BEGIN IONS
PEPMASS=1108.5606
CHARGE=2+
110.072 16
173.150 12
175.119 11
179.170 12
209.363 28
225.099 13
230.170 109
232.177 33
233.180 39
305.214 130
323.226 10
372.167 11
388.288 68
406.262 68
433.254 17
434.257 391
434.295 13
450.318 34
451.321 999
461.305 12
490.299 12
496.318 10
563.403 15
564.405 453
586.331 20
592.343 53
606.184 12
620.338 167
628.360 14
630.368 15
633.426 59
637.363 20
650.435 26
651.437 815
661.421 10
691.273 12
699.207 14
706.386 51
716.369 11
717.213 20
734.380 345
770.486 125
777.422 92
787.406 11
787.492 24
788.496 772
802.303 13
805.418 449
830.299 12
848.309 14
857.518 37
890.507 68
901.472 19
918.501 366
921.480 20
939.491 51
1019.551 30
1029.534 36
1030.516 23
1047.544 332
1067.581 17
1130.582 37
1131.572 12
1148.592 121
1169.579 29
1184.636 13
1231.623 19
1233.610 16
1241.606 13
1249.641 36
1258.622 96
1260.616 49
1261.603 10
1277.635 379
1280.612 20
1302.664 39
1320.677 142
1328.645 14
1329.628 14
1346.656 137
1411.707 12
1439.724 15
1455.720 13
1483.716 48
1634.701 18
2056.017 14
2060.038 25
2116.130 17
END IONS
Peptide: [TMTpro]-EWNALETEC[Trioxidation]HSLK[TMTpro] (0.90)
Mods: a TMTpro tag on the N-terminus, trioxidation on C9 and a TMTpro tag on K13
Molecular formula: C83[13C]14H152N20[15N]4O32S
Calculated monoisotopic mass: 2215.1076 Da
Precursor mass error: -0.4 ppm
Explained intensity: 83%
Bond coverage: 12 of 12
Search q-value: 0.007
Residues whose order the peaks leave open: none
Ion assignments: 110.072 (immonium H), 225.099 (int(HS)), 305.214 (whole tag), 372.167 (int(WNA)), 406.262 (a1), 434.257 (b1), 434.295 (y1-NH3), 451.321 (y1), 564.405 (y2), 592.343 (a2), 620.338 (b2), 633.426 (y3-H2O), 651.437 (y3), 706.386 (a3), 716.369 (b3-H2O), 734.380 (b3), 770.486 (y4-H2O), 777.422 (a4), 787.406 (b4-H2O), 788.496 (y4), 805.418 (b4), 890.507 (a5), 901.472 (b5-NH3), 918.501 (b5), 921.480 (y5-H2O), 939.491 (y5), 1019.551 (a6), 1029.534 (b6-H2O), 1030.516 (b6-NH3), 1047.544 (b6), 1130.582 (b7-H2O), 1131.572 (b7-NH3), 1148.592 (b7), 1169.579 (y7), 1249.641 (a8), 1260.616 (b8-NH3), 1277.635 (b8), 1280.612 (y8-H2O), 1411.707 (y9), 1634.701 (b11-H2O)

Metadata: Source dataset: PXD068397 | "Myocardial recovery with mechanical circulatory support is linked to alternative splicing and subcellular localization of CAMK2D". Organism: Homo sapiens. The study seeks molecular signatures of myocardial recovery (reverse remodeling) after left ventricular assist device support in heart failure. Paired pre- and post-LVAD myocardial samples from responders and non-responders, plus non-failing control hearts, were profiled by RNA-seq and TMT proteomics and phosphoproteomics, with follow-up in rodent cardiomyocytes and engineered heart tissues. Digested with trypsin. The spectra were recorded on Q Exactive HF-X. Where isotope peaks gave a fragment's charge, it was converted to its singly charged m/z.